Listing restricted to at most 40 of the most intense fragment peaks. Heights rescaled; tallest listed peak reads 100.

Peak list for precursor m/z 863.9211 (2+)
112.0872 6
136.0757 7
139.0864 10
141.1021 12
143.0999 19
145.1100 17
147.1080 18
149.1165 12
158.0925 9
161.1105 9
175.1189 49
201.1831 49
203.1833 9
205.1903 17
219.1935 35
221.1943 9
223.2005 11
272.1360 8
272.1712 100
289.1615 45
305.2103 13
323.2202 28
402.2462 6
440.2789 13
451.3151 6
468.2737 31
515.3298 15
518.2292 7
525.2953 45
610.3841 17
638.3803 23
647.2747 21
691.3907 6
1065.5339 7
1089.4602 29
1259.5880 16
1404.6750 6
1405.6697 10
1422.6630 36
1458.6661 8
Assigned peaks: y1 175.12 | y2 289.16 | y4 518.23 | y5 647.27 | y9 1089.46 | b1 468.27 | b2 525.30 | b3 638.38 | y1-NH3 158.09 | y2-NH3 272.14 | a1 440.28 | a3 610.38 | Imm-R-NH3 112.09 | Imm-Y 136.08 | whole tag 305.21
Peptide candidates: {"[+304.2054]-YGIPVMDENDNR": "almost certain, 99%"}
Modified residues: an iTRAQ 8-plex tag on the N-terminus
Formula: C66[13C]7H115N20[15N]O25S
Mass error: -1.3 ppm
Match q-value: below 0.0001
Source protein: Sidoreflexin (A0A3Q1GE95)
Protein's organism: Acanthochromis polyacanthus
Precursor neutral mass: 1725.828 Da
Order not shown by the fragments: P4-D7, N9-D10

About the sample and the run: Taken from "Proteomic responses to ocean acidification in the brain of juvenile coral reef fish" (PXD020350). Sampled organism(s): Acanthochromis polyacanthus. Conditions of this sample: material: whole brain; time: juvenile, 5 weeks old; extract: protein, tryptic peptides, SCX fractionated; mixed channels: control and elevated CO2 (short-term, long-term, inter-generational) for sensitive and tolerant parental phenotypes. Peptides were generated by digestion with trypsin. The instrument used was Q Exactive HF.